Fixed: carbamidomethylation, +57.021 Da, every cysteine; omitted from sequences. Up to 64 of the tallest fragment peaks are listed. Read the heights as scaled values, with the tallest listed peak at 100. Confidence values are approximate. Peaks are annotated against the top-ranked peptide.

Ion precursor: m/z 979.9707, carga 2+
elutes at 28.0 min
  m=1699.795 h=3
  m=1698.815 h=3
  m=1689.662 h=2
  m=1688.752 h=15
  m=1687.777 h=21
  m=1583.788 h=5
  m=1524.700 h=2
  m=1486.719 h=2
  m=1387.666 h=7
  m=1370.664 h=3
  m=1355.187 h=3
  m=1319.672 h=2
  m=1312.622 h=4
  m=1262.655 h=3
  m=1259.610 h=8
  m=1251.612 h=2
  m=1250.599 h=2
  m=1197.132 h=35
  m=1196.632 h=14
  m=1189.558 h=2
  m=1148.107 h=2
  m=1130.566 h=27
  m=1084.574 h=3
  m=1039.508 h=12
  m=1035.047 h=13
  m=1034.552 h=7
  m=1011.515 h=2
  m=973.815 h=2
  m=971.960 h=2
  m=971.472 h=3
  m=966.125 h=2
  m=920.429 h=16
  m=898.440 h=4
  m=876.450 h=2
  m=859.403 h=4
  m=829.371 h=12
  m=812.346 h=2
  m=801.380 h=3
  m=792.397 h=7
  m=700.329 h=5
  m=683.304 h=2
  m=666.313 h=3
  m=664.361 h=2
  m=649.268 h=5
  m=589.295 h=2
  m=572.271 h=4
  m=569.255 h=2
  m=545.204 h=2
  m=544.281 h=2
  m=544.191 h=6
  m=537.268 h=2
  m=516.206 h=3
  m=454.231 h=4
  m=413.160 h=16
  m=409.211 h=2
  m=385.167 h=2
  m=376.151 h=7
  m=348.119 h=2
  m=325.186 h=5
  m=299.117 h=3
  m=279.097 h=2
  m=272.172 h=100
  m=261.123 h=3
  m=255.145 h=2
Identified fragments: [(255.145, "y2-NH3"), (261.123, "b2"), (272.172, "y2"), (325.186, "internal PVQ"), (376.151, "b3"), (409.211, "internal PDPV"), (454.231, "internal PVQE"), (537.268, "internal PDPVQ"), (544.281, "a5"), (572.271, "b5"), (649.268, "internal PCYLD"), (664.361, "internal PVQEPI"), (666.313, "internal PDPVQE"), (683.304, "b6-NH3"), (700.329, "b6"), (792.397, "y13^2"), (801.380, "a7"), (812.346, "b7-NH3"), (829.371, "b7"), (898.440, "y15^2"), (920.429, "y7"), (1011.515, "a9"), (1039.508, "b9"), (1130.566, "y9"), (1259.610, "y10"), (1387.666, "y11"), (1583.788, "y13"), (1687.777, "b14"), (1698.815, "y14")]
Top hit: YPDPVQEPIPCYLDPR
Conf.: firm, 99%
Other candidates: nothing close
PTMs: only the fixed ones | Precursor mass error: +1.2 ppm | Bonds covered: 8 of 15 | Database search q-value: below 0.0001 | Residues the ladder does not order: P4-V5, P8-I9, P10-D14, P15-R16

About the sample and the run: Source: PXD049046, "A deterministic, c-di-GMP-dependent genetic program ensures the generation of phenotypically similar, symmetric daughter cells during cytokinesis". The material is from Myxococcus xanthus. Conditions of this sample: material: cells; treatment: biotin 100 µM and cephalexin 35 µg/ml; time: 4 h; medium: 1% CTT liquid medium; extract: streptavidin enrichment of biotinylated proteins, on-bead tryptic digest. Protein cleavage by trypsin. Fragmentation: HCD; instrument: Orbitrap Exploris 480.